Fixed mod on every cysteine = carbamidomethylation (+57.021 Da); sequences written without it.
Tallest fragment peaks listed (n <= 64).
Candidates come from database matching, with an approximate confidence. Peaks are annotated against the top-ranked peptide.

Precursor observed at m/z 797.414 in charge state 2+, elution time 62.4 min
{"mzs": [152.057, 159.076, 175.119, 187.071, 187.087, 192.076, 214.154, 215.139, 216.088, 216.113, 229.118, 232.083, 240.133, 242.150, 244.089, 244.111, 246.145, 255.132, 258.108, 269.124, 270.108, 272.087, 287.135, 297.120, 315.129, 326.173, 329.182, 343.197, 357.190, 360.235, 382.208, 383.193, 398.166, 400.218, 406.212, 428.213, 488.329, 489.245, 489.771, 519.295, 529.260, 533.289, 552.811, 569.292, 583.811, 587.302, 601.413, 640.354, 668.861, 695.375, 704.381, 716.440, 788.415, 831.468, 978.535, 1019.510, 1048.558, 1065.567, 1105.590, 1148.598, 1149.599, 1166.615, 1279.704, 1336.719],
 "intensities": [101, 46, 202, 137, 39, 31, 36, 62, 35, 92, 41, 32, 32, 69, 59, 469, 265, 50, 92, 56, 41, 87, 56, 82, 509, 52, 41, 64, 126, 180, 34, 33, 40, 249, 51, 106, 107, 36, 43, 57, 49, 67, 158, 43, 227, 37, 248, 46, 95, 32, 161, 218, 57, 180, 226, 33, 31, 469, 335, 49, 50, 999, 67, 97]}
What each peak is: y1 +R = 175.119, y3 +GK = 360.235, y4 +K = 488.329, y5 +L = 601.413, y6 +D = 716.440, y7 +D = 831.468, y8 +F = 978.535, y8++ = 489.771, y9 +S = 1065.567, y9++ = 533.289, y10 +T = 1166.615, y10++ = 583.811, y11 +I = 1279.704, y11++ = 640.354, y12 +G = 1336.719, y12++ = 668.861, y13++ +A = 704.381, b2 +AD = 187.071, b3 +A = 258.108, b4 +G = 315.129, b5 +I = 428.213, b6 +T = 529.260, y10-H2O = 1148.598, y13-H2O++ = 695.375, b4-H2O = 297.120, a2 = 159.076, a4 = 287.135, a5 = 400.218, p-H2O++ = 788.415, internal IT = 215.139, internal DL = 229.118, internal AGI = 242.150, internal AGIT = 343.197, y10-H2O M+1 = 1149.599
Candidates:
* ADAGITSFDDLKGKR - high
Chemical formula: C68H112N20O24
Monoisotopic mass: 1592.8158 Da
Explained intensity: 68%
Bonds covered: 12 of 14
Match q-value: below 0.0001

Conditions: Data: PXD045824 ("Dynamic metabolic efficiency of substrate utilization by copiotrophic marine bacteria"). The study covers Alteromonas macleodii and Ruegeria pomeroyi DSS-3. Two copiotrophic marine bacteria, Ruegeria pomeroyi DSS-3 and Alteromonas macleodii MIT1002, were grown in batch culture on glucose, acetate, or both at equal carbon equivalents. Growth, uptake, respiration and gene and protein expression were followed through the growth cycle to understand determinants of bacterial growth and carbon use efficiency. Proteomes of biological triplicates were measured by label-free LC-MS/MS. Sample details: strain: DSS-3; material: cells; medium: glucose + acetate. enzyme=trypsin. The mass spectrometer used for acquisition was Orbitrap Fusion.